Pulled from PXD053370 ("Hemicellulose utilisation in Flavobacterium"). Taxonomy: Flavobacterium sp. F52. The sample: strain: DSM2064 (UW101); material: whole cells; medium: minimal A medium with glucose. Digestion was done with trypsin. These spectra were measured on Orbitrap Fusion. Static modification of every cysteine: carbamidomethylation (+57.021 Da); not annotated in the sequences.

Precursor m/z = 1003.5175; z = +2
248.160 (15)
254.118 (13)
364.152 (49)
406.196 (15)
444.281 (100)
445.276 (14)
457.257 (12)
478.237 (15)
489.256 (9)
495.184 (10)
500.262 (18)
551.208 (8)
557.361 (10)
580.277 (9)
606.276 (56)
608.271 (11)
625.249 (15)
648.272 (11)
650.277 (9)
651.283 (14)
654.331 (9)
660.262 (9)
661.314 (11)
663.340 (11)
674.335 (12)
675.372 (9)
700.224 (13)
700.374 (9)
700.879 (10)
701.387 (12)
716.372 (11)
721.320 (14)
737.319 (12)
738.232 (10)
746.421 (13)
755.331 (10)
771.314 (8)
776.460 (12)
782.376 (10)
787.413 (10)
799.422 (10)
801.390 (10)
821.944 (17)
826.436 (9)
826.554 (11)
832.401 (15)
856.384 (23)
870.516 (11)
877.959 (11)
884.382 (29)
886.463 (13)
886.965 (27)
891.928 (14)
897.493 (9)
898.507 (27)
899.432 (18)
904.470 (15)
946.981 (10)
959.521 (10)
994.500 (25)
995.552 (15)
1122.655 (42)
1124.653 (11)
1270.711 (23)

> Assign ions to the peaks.
248.160 = y2; 364.152 = b3; 406.196 = int YEI; 444.281 = y4; 557.361 = y5; 606.276 = b5; 700.879 = y12 2+; 701.387 = y12 2+ M+1; 737.319 = b6; 821.944 = y14 2+; 856.384 = a7; 877.959 = y15-NH3 2+; 884.382 = b7; 886.463 = y15 2+; 886.965 = y15 2+ M+1; 897.493 = y8; 994.500 = parent-H2O 2+; 1122.655 = y10

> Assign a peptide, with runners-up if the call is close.
AYEIEMFPKPNELPVTK
Match confidence: 99%

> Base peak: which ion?
m/z 444.281 is identified as y4, representing the last 4 residues (PVTK), charge 1+.

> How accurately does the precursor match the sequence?
Theory gives m/z 1003.5188; the error is then -1.3 ppm.

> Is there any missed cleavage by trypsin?
No site was missed.